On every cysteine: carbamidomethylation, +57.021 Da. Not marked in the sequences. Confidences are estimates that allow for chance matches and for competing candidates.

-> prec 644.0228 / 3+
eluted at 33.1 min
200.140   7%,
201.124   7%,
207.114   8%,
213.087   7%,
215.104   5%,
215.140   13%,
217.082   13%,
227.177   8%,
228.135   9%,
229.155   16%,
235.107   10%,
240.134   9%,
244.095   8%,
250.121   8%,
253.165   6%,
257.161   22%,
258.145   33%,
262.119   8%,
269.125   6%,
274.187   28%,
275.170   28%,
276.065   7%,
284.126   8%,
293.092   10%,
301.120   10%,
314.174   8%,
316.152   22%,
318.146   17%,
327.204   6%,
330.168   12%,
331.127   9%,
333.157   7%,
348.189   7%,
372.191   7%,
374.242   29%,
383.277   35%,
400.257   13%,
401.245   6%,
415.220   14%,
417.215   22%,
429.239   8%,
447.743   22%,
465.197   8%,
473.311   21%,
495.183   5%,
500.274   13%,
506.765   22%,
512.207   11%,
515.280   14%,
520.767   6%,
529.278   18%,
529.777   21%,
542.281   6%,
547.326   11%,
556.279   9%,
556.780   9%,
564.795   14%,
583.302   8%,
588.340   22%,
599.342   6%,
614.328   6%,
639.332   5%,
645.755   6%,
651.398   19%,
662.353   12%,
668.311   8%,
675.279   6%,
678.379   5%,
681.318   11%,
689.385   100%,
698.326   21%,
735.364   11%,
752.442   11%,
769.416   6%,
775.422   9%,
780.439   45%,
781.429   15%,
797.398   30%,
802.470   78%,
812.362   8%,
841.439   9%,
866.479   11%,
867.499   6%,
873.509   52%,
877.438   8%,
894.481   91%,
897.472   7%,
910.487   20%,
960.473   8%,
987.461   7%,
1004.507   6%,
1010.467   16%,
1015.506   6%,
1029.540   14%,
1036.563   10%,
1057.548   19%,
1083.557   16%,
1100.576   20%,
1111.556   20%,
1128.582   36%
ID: LLRPGNENYAITDVVQK
Estimated probability: 99%
PTMs: none
Precursor error: +7.6 ppm
Matched intensity: 60%
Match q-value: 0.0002
Assigned peaks: 200.140 -> internal VQ-CO; 207.114 -> internal YA-CO; 215.104 -> internal DV; 215.140 -> internal IT; 217.082 -> internal TD; 227.177 -> b2; 228.135 -> internal VQ; 235.107 -> internal YA; 244.095 -> internal NE; 257.161 -> y2-H2O; 258.145 -> y2-NH3; 269.125 -> internal PGN; 275.170 -> y2; 314.174 -> internal DVV; 316.152 -> internal TDV; 327.204 -> internal VVQ; 330.168 -> internal ITD; 374.242 -> y3; 383.277 -> b3; 415.220 -> internal TDVV; 429.239 -> internal ITDV; 447.743 -> b8++; 473.311 -> y4; 520.767 -> b9-NH3++; 529.278 -> b9++; 529.777 -> b9++ isotope; 556.279 -> b10-NH3++; 556.780 -> b10-NH3++ isotope; 564.795 -> b10++; 588.340 -> y5; 651.398 -> b6; 675.279 -> internal PGNENY; 689.385 -> y6; 752.442 -> a7; 780.439 -> b7; 802.470 -> y7; 873.509 -> y8; 894.481 -> b8; 1036.563 -> y9; 1057.548 -> b9; 1111.556 -> b10-NH3; 1128.582 -> b10

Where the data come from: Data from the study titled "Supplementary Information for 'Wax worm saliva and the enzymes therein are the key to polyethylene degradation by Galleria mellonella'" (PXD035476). The material is from Galleria mellonella. Experimental condition: material: saliva; time: larva; medium: beeswax. Protease: trypsin. The mass spectrometer used for acquisition was Q Exactive HF.